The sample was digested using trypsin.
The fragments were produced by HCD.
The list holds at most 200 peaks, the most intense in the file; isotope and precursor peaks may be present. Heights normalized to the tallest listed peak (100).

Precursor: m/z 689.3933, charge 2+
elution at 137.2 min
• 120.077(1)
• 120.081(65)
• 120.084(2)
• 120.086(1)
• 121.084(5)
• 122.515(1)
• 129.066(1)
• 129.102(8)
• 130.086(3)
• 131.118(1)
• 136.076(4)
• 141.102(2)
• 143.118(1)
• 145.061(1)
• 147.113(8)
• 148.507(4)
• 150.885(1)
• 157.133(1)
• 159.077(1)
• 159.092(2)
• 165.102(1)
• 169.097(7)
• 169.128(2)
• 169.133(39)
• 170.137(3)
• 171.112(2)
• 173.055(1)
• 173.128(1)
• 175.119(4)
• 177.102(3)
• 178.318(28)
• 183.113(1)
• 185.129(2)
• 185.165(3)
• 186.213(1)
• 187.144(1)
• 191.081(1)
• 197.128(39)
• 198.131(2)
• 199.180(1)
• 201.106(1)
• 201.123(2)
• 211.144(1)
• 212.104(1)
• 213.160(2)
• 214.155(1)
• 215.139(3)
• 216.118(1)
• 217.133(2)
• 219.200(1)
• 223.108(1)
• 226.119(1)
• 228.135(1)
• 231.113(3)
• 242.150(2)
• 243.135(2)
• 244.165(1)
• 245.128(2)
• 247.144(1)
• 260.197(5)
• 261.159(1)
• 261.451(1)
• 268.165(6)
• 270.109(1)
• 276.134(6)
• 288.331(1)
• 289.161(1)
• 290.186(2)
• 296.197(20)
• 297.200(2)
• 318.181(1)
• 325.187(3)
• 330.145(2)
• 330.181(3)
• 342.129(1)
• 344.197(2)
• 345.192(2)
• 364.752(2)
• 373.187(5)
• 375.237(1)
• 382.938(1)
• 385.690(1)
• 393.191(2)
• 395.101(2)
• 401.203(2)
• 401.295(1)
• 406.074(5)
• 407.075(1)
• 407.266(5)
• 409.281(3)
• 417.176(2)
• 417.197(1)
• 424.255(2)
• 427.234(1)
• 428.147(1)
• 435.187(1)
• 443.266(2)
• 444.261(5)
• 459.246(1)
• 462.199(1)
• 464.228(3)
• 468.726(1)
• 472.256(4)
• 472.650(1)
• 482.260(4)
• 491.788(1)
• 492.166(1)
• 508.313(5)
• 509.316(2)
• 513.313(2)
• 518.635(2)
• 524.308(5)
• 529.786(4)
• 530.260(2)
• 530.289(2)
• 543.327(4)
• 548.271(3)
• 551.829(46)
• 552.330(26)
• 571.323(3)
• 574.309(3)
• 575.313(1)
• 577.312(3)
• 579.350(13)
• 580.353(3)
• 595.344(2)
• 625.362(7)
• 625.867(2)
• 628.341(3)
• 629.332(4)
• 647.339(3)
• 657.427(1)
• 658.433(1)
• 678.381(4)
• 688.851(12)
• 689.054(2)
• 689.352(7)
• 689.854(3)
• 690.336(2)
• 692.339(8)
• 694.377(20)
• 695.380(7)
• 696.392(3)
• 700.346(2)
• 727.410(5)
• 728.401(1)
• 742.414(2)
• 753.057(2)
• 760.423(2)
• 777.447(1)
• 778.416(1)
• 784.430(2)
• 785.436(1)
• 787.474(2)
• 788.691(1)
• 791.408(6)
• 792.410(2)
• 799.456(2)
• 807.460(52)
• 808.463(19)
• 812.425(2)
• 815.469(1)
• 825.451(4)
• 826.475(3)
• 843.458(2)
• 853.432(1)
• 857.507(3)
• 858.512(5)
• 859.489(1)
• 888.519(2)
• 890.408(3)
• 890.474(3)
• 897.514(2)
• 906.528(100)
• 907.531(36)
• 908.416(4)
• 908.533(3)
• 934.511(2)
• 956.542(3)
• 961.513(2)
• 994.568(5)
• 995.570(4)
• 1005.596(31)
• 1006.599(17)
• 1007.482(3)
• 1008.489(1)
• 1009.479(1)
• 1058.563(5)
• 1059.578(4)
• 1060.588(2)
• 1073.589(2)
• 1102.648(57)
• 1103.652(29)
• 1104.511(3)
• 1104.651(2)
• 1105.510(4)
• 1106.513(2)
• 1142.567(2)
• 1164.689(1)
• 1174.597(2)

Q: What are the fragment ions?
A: 120.081 (immonium F); 121.084 (immonium F isotope); 129.066 (b2); 129.102 (y1-H2O); 130.086 (y1-NH3); 147.113 (y1); 169.133 (internal PV-CO); 170.137 (internal PV-CO isotope); 185.165 (internal VL-CO); 197.128 (internal PV); 198.131 (internal PV isotope); 213.160 (internal VL); 217.133 (internal FP-CO); 245.128 (internal FP); 260.197 (y2); 261.159 (internal FL); 276.134 (b3); 296.197 (internal PVV); 297.200 (internal PVV isotope); 344.197 (internal FPV); 345.192 (a4); 373.187 (b4); 401.203 (internal LDAT); 407.266 (y3); 409.281 (internal PVVL); 435.187 (internal DATF); 443.266 (internal FPVV); 444.261 (a5); 472.256 (b5); 508.313 (y4); 509.316 (y4 isotope); 524.308 (internal PVVLD); 543.327 (a6); 551.829 (y10 2+); 552.330 (y10 2+ isotope); 571.323 (b6); 579.350 (y5); 580.353 (y5 isotope); 595.344 (internal PVVLDA); 625.362 (y11 2+); 625.867 (y11 2+ isotope); 694.377 (y6); 695.380 (y6 isotope); 807.460 (y7); 808.463 (y7 isotope); 888.519 (y8-H2O); 906.528 (y8); 907.531 (y8 isotope); 908.533 (y8 2nd isotope); 1005.596 (y9); 1006.599 (y9 isotope); 1102.648 (y10); 1103.652 (y10 isotope); 1104.651 (y10 2nd isotope)

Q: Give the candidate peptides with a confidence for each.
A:
#1 AGFPVVLDATFLK: very high, 99%

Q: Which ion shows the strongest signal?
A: m/z 906.528: y8, the last 8 residues (VLDATFLK), charge 1+.

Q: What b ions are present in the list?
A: b2, b3, b4, b5 and b6.